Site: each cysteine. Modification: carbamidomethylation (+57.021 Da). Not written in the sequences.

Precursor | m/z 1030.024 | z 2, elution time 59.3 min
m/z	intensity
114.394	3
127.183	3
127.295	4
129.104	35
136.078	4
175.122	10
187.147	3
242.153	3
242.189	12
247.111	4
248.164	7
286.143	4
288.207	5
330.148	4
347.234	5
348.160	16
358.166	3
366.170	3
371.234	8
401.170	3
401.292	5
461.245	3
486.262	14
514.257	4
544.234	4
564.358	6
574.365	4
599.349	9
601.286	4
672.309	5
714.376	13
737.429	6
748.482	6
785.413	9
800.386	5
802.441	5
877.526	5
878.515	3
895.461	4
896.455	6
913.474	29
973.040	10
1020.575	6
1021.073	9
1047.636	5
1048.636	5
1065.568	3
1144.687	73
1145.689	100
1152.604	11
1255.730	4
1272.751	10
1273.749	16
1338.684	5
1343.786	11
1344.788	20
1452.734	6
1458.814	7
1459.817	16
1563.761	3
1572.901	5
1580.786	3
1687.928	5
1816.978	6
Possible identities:
1. YTTIQNWSDNVYNLVTK 0.90
Modified residues: none; Molecular formula: C93H139N23O30; Theoretical neutral mass: 2058.0058 Da; Explained intensity: 19%; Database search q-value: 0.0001; Stretches of unproven order: Y1-T3, D9-V11, N13-L14, T16-K17
Assigned peaks:
m/z 129.104: y1-H2O
m/z 136.078: immonium Y
m/z 247.111: b2-H2O
m/z 248.164: y2
m/z 347.234: y3
m/z 348.160: b3-H2O
m/z 366.170: b3
m/z 461.245: b4-H2O
m/z 574.365: y5
m/z 737.429: y6
m/z 1065.568: y9
m/z 1152.604: y10
m/z 1338.684: y11
m/z 1452.734: y12
m/z 1563.761: y13-NH3
m/z 1580.786: y13
Looks chimeric with: IKEDLDAQPGLEALYLLR, charge 2, m/z 1029.08; its peaks: y1 175.122, b2 242.189, y2 288.207, b3 371.234, y3 401.292, b4 486.262, y4 564.358, b5 599.349, b6 714.376, y6 748.482, b7 785.413, y7 877.526, b8 913.474, y9 1047.636, y10 1144.687, y11 1272.751, y12 1343.786, y13 1458.814

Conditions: Experimental condition: material: bacterial cells; medium: meat simulation medium; time: exponential growth phase. Digestion was done with trypsin. Data were collected with HCD fragmentation on Q Exactive HF-X.